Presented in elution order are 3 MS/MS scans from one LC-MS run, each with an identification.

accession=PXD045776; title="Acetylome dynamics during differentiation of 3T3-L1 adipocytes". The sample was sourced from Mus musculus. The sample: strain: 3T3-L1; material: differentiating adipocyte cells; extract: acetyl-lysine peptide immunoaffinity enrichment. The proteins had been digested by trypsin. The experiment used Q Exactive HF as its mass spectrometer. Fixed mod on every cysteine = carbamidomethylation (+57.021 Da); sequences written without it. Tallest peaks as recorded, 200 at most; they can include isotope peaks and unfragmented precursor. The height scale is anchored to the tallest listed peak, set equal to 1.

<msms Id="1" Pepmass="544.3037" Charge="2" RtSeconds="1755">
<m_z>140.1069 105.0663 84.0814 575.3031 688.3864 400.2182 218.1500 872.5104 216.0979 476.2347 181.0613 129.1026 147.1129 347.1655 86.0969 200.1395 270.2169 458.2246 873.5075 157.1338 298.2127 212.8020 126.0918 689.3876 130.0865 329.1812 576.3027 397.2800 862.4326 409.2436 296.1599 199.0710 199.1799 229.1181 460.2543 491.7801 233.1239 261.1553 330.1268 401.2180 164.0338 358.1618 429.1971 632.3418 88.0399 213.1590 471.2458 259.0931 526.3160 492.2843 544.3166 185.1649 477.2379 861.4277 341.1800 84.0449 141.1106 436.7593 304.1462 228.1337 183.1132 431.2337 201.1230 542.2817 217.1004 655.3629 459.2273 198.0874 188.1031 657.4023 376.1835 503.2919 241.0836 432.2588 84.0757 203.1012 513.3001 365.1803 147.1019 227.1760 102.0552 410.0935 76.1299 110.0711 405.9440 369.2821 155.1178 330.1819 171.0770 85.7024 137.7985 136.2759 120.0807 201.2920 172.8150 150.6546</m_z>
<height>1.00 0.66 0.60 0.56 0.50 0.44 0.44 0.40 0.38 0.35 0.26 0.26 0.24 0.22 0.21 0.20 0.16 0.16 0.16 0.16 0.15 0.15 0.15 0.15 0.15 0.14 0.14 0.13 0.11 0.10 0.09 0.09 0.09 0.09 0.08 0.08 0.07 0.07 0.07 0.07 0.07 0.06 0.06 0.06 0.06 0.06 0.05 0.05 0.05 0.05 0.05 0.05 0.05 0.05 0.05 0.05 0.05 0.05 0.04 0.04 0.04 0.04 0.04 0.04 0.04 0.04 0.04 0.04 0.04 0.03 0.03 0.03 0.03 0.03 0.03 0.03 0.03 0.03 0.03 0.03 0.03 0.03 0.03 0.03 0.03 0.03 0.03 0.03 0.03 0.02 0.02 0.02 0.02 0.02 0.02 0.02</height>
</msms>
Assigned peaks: {"84.0449": "immonium E-H2O", "84.0814": "immonium K-NH3", "86.0969": "immonium L/I", "102.0552": "immonium E", "129.1026": "y1-H2O", "130.0865": "y1-NH3", "147.1129": "y1", "185.1649": "internal LV-CO", "188.1031": "a2", "198.0874": "b2-H2O", "199.0710": "b2-NH3", "200.1395": "y2-H2O", "201.1230": "y2-NH3", "213.1590": "internal LV", "216.0979": "b2", "217.1004": "b2 isotope", "218.1500": "y2", "229.1181": "internal VE", "241.0836": "internal EE-H2O", "259.0931": "internal EE", "270.2169": "internal K(prop)L-CO", "298.2127": "internal K(prop)L", "329.1812": "y3-H2O", "330.1268": "internal EEA", "330.1819": "y3-H2O isotope", "358.1618": "internal VEE", "397.2800": "internal K(prop)LV", "400.2182": "b3", "401.2180": "b3 isotope", "429.1971": "internal VEEA", "436.7593": "y7++", "458.2246": "y4-H2O", "459.2273": "y4-H2O isotope", "471.2458": "b8++", "476.2347": "y4", "477.2379": "y4 isotope", "491.7801": "y8-H2O++", "492.2843": "y8-H2O++ isotope", "513.3001": "b4", "575.3031": "y5", "576.3027": "y5 isotope", "688.3864": "y6", "689.3876": "y6 isotope", "872.5104": "y7", "873.5075": "y7 isotope"}
Peptide: SQK(prop)LVEEAK (highly likely)
Error: +0.7 ppm

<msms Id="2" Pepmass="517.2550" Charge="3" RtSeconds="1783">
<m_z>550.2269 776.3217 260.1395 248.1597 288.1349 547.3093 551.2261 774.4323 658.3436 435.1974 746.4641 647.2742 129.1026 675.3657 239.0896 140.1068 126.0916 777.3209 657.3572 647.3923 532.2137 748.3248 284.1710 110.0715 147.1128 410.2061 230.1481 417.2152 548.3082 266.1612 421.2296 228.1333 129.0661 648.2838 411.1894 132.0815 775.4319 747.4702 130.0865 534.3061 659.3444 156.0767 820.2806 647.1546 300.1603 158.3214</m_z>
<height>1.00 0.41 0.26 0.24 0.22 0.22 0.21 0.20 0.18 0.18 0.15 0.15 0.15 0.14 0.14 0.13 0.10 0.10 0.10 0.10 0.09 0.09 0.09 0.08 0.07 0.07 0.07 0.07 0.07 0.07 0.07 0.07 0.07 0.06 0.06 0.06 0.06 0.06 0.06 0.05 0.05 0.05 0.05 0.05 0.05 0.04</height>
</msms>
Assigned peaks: {"129.1026": "y1-H2O", "130.0865": "y1-NH3", "147.1128": "y1", "228.1333": "internal VQ", "230.1481": "y2-H2O", "248.1597": "y2", "435.1974": "b3", "532.2137": "b4-H2O", "547.3093": "y4", "548.3082": "y4 isotope", "550.2269": "b4", "551.2261": "b4 isotope", "647.2742": "b5", "657.3572": "y5-H2O", "658.3436": "y5-NH3", "659.3444": "y5-NH3 isotope", "675.3657": "y5", "748.3248": "a6", "774.4323": "y6", "775.4319": "y6 isotope", "776.3217": "b6", "777.3209": "b6 isotope"}
Peptide: RYDDPEVQK(prop)DTK (highly likely)
Error: +0.8 ppm

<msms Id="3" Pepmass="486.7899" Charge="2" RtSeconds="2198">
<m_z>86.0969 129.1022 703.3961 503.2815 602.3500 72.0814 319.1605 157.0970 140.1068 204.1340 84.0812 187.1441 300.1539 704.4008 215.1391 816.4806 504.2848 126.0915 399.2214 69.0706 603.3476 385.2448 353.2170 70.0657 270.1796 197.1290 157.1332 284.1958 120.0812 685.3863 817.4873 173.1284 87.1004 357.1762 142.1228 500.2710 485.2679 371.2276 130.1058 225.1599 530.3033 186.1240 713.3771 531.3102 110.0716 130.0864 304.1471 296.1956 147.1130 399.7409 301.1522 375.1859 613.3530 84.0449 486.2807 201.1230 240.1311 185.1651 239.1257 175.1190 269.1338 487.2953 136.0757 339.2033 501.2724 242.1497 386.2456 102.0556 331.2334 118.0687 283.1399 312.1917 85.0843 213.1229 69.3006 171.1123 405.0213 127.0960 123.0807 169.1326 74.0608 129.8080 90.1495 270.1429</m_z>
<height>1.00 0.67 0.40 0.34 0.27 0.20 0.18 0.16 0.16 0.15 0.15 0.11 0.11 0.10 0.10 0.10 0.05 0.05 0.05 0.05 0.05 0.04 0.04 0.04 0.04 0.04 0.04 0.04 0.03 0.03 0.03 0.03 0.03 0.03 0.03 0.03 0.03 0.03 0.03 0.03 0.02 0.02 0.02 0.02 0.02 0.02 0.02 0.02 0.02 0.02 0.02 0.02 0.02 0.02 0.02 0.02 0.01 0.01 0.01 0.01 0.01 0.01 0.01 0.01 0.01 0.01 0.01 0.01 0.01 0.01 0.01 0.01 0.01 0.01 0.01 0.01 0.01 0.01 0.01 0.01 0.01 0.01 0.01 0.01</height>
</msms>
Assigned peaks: {"72.0814": "immonium V", "74.0608": "immonium T", "84.0812": "immonium K-NH3", "85.0843": "immonium K-NH3 isotope", "86.0969": "immonium L/I", "87.1004": "immonium L/I isotope", "129.1022": "a2", "130.0864": "y1-NH3", "130.1058": "a2 isotope", "147.1130": "y1", "157.0970": "b2", "173.1284": "internal TV-CO", "186.1240": "y2-H2O", "187.1441": "internal IT-CO", "197.1290": "internal IT-H2O", "201.1230": "internal TV", "204.1340": "y2", "215.1391": "internal IT", "270.1796": "b3", "284.1958": "internal VK(prop)", "300.1539": "internal K(prop)D", "301.1522": "y3-H2O", "319.1605": "y3", "353.2170": "b4-H2O", "357.1762": "internal K(prop)DG", "371.2276": "b4", "385.2448": "internal TVK(prop)", "386.2456": "internal TVK(prop) isotope", "399.2214": "internal VK(prop)D", "399.7409": "y7-H2O++", "485.2679": "y4-H2O", "500.2710": "internal TVK(prop)D", "501.2724": "internal TVK(prop)D isotope", "503.2815": "y4", "504.2848": "y4 isotope", "602.3500": "y5", "603.3476": "y5 isotope", "685.3863": "y6-H2O", "703.3961": "y6", "704.4008": "y6 isotope", "816.4806": "y7", "817.4873": "y7 isotope"}
Peptide: GVITVK(prop)DGK (highly likely)
Error: +0.1 ppm